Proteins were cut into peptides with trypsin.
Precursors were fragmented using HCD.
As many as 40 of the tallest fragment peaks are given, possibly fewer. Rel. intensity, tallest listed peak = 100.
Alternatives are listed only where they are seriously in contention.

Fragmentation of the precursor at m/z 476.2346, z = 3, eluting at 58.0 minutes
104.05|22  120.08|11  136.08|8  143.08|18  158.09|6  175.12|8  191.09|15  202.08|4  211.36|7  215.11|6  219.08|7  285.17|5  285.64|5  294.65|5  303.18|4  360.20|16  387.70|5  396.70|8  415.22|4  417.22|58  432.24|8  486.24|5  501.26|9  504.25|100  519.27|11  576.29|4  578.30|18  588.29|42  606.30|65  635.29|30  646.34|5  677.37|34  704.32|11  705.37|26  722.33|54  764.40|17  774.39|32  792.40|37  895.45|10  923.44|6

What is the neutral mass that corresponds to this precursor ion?
With 1.00728 as the proton mass, (m/z − 1.00728) × 3 = 1425.682 Da.

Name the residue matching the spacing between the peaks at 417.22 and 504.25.
The distance between the peaks is 87.03, which fits the residue mass of serine (S), 87.03.

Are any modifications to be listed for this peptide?
No, nothing to report.

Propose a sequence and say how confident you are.
#1 RGAFSSVSMSGGAGR	0.99

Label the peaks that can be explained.
imm. M = 104.05 | imm. F = 120.08 | y1-NH3 = 158.09 | y1 = 175.12 | int(SM-CO) = 191.09 | int(SGG) = 202.08 | y2-NH3 = 215.11 | int(SM) = 219.08 | b3 = 285.17 | b6-H2O++ = 294.65 | y3 = 303.18 | y4 = 360.20 | b8-H2O++ = 387.70 | b8++ = 396.70 | y5 = 417.22 | b4 = 432.24 | y6-H2O = 486.24 | b5-H2O = 501.26 | y6 = 504.25 | b5 = 519.27 | a6 = 578.30 | b6-H2O = 588.29 | b6 = 606.30 | y7 = 635.29 | a7 = 677.37 | y8-H2O = 704.32 | b7 = 705.37 | y8 = 722.33 | a8 = 764.40 | b8-H2O = 774.39 | b8 = 792.40 | a9 = 895.45 | b9 = 923.44